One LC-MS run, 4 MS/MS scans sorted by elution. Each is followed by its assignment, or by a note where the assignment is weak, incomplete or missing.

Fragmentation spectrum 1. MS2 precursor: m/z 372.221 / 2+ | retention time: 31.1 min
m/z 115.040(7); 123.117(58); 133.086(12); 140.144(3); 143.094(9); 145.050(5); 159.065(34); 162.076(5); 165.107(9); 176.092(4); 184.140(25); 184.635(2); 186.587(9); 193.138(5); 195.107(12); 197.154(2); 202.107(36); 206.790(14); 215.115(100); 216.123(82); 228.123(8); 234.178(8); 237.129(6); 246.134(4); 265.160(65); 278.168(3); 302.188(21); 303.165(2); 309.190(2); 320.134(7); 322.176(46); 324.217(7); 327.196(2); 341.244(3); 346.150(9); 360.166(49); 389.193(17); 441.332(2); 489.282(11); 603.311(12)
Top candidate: none found

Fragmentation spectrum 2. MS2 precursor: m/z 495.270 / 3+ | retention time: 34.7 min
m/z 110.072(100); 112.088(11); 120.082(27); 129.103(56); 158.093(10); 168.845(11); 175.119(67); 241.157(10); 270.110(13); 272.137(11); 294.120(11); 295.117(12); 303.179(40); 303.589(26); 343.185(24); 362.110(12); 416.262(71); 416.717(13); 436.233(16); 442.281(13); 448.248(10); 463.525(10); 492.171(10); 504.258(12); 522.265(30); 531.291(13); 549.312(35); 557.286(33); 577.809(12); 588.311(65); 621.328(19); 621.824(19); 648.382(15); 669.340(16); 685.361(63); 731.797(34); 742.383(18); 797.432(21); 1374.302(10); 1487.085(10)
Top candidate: no reliable match

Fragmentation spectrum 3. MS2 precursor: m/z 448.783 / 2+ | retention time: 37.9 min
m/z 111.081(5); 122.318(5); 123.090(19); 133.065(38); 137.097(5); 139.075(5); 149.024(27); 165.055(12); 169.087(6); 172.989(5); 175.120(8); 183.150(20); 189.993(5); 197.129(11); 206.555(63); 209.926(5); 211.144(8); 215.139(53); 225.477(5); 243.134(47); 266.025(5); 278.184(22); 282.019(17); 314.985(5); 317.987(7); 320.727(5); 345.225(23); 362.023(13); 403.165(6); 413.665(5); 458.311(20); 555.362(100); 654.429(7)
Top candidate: ELVPILGR
Assignment confidence: high
Labelled peaks: 555.362 y5, 215.139 a2, 243.134 b2, 345.225 y3, 278.184 y5^2, 183.150 int(PI-CO), 458.311 y4, 197.129 int(VP), 175.120 y1, 211.144 int(PI), 654.429 y6

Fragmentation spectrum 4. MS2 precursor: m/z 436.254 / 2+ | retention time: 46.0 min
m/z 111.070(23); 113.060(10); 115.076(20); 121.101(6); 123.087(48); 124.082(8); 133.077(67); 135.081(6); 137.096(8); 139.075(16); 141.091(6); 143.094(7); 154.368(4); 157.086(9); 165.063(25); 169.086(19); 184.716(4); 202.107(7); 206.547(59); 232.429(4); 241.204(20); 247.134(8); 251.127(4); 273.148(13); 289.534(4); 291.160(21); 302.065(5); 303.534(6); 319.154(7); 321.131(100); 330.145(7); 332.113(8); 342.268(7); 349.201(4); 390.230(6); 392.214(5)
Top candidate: not identified

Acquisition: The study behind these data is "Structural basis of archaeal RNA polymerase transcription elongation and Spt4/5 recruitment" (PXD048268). Species: Pyrococcus furiosus. His-tag pulldown on MagneHis beads from lysed cells, acetone precipitation, SDS-PAGE with 23 gel slices, in-gel trypsin digestion, C18 nanoLC, Q Exactive HF DDA Top30; Mascot-merged results per lane. Experimental condition: material: His-tag affinity eluate from cell lysate; genotype: His-tagged rpoD (RNA polymerase subunit D); treatment: pulldown bait: His-tagged RNA polymerase; time: 12 hours growth; medium: half-strength SME with yeast extract, peptone, pyruvate; setting: 95 °C, anaerobic. The protease here was trypsin. Analysis was carried out on Q Exactive HF.